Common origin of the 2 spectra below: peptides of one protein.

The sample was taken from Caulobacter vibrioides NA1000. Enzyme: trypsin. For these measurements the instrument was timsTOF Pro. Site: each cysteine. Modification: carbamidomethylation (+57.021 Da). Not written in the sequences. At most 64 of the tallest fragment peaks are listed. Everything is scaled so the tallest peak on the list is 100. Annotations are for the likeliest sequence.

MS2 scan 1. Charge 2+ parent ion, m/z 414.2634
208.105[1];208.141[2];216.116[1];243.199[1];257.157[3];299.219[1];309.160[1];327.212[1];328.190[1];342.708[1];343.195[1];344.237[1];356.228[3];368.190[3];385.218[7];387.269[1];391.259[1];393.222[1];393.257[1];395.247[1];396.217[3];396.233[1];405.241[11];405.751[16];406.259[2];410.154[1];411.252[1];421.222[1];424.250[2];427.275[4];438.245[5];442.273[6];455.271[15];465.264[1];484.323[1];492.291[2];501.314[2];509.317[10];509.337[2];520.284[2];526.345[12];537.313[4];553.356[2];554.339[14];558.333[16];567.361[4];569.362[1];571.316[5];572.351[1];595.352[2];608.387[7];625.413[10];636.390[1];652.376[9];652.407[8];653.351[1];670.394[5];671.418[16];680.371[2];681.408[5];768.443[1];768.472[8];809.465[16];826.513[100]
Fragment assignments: y2-17 = 257.157 | a3 = 299.219 | b3 = 327.212 | y3-17 = 356.228 | p-17^2+ = 405.751 | a4 = 427.275 | b4-17 = 438.245 | b4 = 455.271 | y4 = 501.314 | a5 = 526.345 | b5-17 = 537.313 | b5 = 554.339 | y5 = 558.333 | y6 = 671.418
Best hit: RLGQVVR
Confidence in the match: 99%
Likely interfering peptide: RVEPLGR, charge 2, m/z 413.75; its peaks: b3 = 385.218 | y4 = 442.273 | y5 = 571.316 | b5 = 595.352 | b6 = 652.376

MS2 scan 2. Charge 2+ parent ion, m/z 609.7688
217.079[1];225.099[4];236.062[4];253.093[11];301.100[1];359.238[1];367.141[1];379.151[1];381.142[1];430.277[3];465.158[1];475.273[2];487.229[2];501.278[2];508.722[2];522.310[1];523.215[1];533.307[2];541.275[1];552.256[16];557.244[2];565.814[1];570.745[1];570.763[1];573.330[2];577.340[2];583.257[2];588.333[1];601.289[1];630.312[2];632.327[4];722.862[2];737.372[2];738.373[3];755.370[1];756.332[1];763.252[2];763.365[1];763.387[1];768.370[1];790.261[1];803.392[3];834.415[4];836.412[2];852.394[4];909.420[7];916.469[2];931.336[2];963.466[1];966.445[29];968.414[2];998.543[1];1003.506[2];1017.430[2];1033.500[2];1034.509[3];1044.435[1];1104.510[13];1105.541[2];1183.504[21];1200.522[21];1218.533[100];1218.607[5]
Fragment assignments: a2 = 225.099 | b2 = 253.093 | y3 = 359.238 | b4 = 367.141 | y4 = 430.277 | y10^2+ = 552.256 | y5 = 577.340 | y6 = 737.372 | y7 = 852.394 | y8 = 909.420 | b9 = 931.336 | y9 = 966.445 | b10 = 1044.435 | p = 1218.533
Best hit: DHGGDCFAAIR
Confidence in the match: 99%

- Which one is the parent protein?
  Polyphosphate kinase (ppk1, A0A0H3C7E3).

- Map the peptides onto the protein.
  RLGQVVR (282-288), DHGGDCFAAIR (352-362).

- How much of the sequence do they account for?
  Covered: 18 of 738 residues = 2%.